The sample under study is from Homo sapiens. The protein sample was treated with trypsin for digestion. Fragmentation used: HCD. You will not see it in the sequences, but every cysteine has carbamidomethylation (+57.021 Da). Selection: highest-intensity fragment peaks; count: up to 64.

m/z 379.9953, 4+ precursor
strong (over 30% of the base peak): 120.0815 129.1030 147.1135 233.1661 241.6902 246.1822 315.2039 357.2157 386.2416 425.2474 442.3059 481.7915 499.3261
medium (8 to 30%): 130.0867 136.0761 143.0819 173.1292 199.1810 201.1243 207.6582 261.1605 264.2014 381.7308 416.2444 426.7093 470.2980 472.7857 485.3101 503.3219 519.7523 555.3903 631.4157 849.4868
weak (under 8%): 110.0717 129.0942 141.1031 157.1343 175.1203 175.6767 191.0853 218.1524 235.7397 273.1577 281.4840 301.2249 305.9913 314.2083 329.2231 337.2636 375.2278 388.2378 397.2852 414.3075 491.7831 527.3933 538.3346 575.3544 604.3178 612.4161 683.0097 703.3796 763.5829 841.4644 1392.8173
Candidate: LKSLLLSMKKEVK - 99%
Modified residues: none | Share of listed intensity explained: 48% | Cleavages seen: 10 of 12 | Source protein: Centrosomal protein of 72 kDa (CEP72, Q9P209) | Measured neutral mass: 1515.952 Da
What each peak is:
y1+ +K: 147.1135
y2+ +V: 246.1822
y3+ +E: 375.2278
y4+ +K: 503.3219
y5+ +K: 631.4157
y6++ +M: 381.7308
y7+ +S: 849.4868
y7++: 425.2474
y8++ +L: 481.7915
y9++ +L: 538.3346
b3+ +LKS: 329.2231
b4+ +L: 442.3059
b5+ +L: 555.3903
y1-H2O+: 129.1030
y1-NH3+: 130.0867
y3-H2O+: 357.2157
y4-H2O+: 485.3101
y7-H2O++: 416.2444
y8-H2O++: 472.7857
a3+: 301.2249
a4+: 414.3075
a5+: 527.3933
internal-SLL: 314.2083
internal-KKE: 386.2416
internal-MKK: 388.2378